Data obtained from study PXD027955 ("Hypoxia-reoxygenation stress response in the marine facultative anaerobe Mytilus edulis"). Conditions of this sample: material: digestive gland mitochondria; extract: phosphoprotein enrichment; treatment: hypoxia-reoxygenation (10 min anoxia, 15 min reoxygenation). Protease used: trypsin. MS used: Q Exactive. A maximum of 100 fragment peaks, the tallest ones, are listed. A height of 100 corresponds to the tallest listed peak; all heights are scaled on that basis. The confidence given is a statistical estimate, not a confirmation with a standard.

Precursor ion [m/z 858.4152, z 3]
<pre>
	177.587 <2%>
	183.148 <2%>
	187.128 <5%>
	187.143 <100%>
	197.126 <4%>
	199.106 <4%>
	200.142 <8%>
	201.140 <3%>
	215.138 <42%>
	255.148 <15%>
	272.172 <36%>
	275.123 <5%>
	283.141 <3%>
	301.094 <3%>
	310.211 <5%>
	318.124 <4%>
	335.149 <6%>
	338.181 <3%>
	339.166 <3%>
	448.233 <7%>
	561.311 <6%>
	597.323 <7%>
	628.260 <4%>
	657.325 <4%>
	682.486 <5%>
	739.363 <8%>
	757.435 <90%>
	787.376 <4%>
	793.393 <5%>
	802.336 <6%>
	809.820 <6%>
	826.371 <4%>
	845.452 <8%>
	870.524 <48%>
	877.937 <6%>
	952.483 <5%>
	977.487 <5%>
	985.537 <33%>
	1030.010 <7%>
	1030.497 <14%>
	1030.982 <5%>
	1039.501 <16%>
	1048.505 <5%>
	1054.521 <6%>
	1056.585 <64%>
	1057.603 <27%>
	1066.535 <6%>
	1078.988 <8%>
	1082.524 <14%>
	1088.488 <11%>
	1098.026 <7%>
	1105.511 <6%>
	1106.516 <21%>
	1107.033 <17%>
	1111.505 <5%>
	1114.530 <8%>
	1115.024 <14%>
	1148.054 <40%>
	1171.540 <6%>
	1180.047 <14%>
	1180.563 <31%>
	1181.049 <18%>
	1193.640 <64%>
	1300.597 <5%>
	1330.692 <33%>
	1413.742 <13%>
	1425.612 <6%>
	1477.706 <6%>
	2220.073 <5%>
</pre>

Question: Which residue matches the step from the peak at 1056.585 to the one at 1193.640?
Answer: For a gap of 137.055, the match is histidine (H), with residue mass 137.059.

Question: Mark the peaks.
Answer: 335.149 [y2 +C(+57.02)R], 448.233 [y3 +I], 561.311 [y4 +I], 757.435 [y6 +PV], 870.524 [y7 +I], 985.537 [y8 +D], 1056.585 [y9 +A], 1193.640 [y10 +H], 597.323 [y10^2+], 1330.692 [y11 +H], 1477.706 [y12 +M(+15.99)], 739.363 [y12^2+], 1114.530 [y19^2+], 1180.047 [y20^2+ +M], 215.138 [b2 +TI], 318.124 [y2-NH3], 1413.742 [y12-CH4SO], 1082.524 [y19-CH4SO^2+], 1105.511 [y19-H2O^2+], 1148.054 [y20-CH4SO^2+], 1171.540 [y20-NH3^2+], 197.126 [b2-H2O], 802.336 [b8-H2O], 187.143 [a2], 275.123 [HH internal], 310.211 [IPV internal], 1115.024 [y19^2+ isotope]

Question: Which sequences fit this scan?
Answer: TIMGSNSEYIM(+15.99)HHADIPVIIC(+57.02)R (prob. 0.95); alternatively TIM(+15.99)GSNSEYIMHHADIPVIIC(+57.02)R (prob. 0.05)

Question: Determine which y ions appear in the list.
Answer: y2, y3, y4, y6, y7, y8, y9, y10, y11, y12, y19 and y20.

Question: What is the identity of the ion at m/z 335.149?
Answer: The peak at m/z 335.149 comes from y2, that is, the last 2 residues (CR), charge 1+.

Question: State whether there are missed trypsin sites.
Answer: There are none.

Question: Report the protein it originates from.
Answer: UspA domain-containing protein (MEDL_33617, A0A8S3SU36), residues 165 to 186; it is shared, with other genes numbering 1.